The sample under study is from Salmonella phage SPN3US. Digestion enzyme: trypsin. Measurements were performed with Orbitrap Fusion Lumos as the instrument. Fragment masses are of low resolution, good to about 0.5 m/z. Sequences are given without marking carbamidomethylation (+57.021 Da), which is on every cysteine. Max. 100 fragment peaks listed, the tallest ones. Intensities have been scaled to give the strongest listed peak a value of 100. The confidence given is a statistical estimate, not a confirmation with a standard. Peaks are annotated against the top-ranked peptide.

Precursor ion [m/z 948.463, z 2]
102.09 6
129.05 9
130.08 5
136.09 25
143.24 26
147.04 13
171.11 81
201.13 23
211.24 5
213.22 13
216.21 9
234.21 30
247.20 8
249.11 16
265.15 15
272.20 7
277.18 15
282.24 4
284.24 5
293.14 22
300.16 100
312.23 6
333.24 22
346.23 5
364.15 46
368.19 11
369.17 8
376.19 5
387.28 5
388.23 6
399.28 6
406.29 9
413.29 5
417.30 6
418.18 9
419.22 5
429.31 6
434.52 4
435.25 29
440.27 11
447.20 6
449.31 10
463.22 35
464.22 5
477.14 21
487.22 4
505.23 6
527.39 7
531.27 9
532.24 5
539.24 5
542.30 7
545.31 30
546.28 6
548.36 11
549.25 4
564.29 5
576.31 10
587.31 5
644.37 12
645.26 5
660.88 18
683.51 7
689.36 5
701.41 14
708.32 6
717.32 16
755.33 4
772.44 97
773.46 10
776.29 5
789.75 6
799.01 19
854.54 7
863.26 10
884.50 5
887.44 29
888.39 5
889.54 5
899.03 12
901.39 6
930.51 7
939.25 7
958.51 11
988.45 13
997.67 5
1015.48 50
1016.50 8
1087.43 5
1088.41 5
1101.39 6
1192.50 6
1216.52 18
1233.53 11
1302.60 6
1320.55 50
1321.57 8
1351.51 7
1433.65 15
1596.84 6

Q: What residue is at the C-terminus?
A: K = lysine.

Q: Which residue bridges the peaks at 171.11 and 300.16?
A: The observed gap, 129.05, agrees with the residue mass of glutamate (E), 129.04.

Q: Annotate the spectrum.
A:
y1 +K	147.04
y2 +S	234.21
y3 +V	333.24
y5 +PD	545.31
y6 +R	701.41
y7 +A	772.44
y8 +D	887.44
y9 +A	958.51
y10 +G	1015.48
y11 +W[Dioxidation]	1233.53
y12 +S	1320.55
y12^2	660.88
y13 +L	1433.65
y13^2	717.32
y14 +Y	1596.84
y14^2	799.01
y16^2 +AE	899.03
b2 +VA	171.11
b3 +E	300.16
b4 +Y	463.22
b5 +L	576.31
b12	1351.51
y1-H2O	129.05
y2-H2O	216.21
y7-NH3	755.33
y11-NH3	1216.52
y12-H2O	1302.60
b3-H2O	282.24
a2	143.24
a3	272.20
a4	435.25
a5	548.36
b7-H2O or y15^2	863.26
imm(Y)	136.09
b4 13C	464.22
y5 13C	546.28
y7 13C	773.46
y8 13C	888.39
y10 13C	1016.50
y12 13C	1321.57

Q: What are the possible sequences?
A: VAEYLSW[Dioxidation]GADARPDVSK
ID confidence: high

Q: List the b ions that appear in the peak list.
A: b2, b3, b4, b5 and b12.

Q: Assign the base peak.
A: Ion: b3. m/z: 300.16. Corresponds to the first 3 residues (VAE), charge 1+.

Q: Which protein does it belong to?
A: Uncharacterized protein (SPN3US_0022, G5DEB5), residues 347 to 363.